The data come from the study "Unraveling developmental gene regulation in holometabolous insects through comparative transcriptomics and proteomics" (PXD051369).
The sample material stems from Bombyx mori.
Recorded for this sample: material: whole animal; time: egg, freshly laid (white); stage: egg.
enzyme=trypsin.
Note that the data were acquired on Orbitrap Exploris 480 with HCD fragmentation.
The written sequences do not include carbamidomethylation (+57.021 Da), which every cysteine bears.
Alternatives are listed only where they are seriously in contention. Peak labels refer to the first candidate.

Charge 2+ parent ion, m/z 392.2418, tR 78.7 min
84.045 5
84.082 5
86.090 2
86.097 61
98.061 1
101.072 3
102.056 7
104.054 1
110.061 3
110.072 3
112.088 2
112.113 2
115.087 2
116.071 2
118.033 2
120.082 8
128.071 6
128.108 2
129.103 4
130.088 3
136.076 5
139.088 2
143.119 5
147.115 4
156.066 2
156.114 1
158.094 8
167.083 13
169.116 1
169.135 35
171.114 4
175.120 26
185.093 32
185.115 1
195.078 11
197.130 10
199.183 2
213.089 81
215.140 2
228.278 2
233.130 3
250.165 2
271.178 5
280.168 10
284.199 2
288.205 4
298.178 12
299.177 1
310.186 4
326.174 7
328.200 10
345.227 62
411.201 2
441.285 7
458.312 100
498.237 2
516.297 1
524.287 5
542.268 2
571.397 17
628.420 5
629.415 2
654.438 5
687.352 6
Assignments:
  84.045 imm(E-18)
  86.097 imm(L/I)
  102.056 imm(E)
  112.088 imm(R-17)
  128.071 a1
  143.119 GI-28 internal
  156.066 b1
  158.094 y1-17
  171.114 GI internal
  175.120 y1
  185.093 a2
  195.078 b2-18
  213.089 b2
  271.178 y2-17
  284.199 GII internal
  288.205 y2
  298.178 a3
  326.174 b3
  328.200 y3-17
  345.227 y3
  441.285 y4-17
  458.312 y4
  571.397 y5
  628.420 y6
Candidate peptides: {"[Delta:H(2)C(2)]-EGIIGLR": "high"}
Mass error: +5.1 ppm | Intensity explained: 75% | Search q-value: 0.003 | Precursor neutral mass: 782.469 Da | Order not fixed by the main ion series: none